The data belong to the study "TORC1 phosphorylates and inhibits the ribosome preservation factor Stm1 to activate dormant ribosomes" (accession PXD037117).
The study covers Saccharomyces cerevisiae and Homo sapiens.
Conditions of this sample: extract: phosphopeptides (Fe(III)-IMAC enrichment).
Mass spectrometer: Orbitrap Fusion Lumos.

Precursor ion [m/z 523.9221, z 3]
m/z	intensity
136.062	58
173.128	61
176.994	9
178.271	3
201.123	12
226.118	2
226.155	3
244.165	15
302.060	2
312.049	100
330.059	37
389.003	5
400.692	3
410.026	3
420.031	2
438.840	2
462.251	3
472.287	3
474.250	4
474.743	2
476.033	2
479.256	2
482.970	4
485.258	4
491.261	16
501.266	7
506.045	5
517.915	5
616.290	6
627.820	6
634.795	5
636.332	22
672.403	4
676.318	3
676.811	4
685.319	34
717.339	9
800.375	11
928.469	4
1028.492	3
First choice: SLTNKKT[+79.9663]TDEQPK
Match confidence: 85%
Lower-ranked matches: SLTNKKTT[+79.9663]DEQPK, 10%
The fragments leave the site open.
Precursor error: -0.2 ppm
Observed mass: 1568.744 Da
Stretches of unproven order: S1-L2, N4-K6, E10-Q11, P12-K13
Peak assignments, taking the likeliest candidate: {"173.13": "a2", "201.12": "b2", "226.12": "internal QP", "226.16": "y2-H2O", "244.17": "y2", "400.69": "y7-H3PO4^2", "472.29": "internal TNKK", "491.26": "parent-H3PO4^3", "501.27": "y4", "517.92": "parent-H2O^3", "616.29": "y5", "634.80": "y10^2", "636.33": "y11-H3PO4^2", "672.40": "b6", "676.32": "y11-H2O^2", "676.81": "y11-NH3^2", "685.32": "y11^2", "717.34": "y6", "800.38": "y7-H3PO4", "928.47": "y8-H3PO4"}